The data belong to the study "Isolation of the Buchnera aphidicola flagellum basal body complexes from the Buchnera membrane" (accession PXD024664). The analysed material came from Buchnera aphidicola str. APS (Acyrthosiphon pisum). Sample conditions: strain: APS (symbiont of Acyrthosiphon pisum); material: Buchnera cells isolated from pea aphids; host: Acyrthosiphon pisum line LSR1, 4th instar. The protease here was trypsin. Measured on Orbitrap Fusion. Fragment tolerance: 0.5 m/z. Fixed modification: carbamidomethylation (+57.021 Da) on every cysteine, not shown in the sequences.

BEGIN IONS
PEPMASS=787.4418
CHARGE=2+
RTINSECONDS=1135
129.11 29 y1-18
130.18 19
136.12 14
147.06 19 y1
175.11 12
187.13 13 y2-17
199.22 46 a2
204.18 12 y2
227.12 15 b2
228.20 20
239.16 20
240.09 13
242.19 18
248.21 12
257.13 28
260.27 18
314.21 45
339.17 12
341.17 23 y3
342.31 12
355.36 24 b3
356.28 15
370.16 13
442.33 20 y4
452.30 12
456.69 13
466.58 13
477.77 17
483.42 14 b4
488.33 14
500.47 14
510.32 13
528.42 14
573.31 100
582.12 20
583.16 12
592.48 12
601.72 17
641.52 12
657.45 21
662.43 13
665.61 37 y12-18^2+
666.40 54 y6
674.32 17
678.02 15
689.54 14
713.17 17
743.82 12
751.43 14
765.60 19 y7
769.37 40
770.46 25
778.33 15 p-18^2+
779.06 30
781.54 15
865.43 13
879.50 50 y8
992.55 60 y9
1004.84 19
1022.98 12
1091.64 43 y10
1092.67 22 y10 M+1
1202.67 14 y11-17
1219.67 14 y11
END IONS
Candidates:
#1 LIQQVINVSHTHGK - 99%
Modified residues: none | Chemical formula: C69H116N22O20 | Calculated mass: 1572.8736 Da | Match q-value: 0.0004 | Protein: Phosphoenolpyruvate-protein phosphotransferase (ptsI, Q9WXI6) | Observed mass: 1572.869 Da | Order taken from the database: S9-H10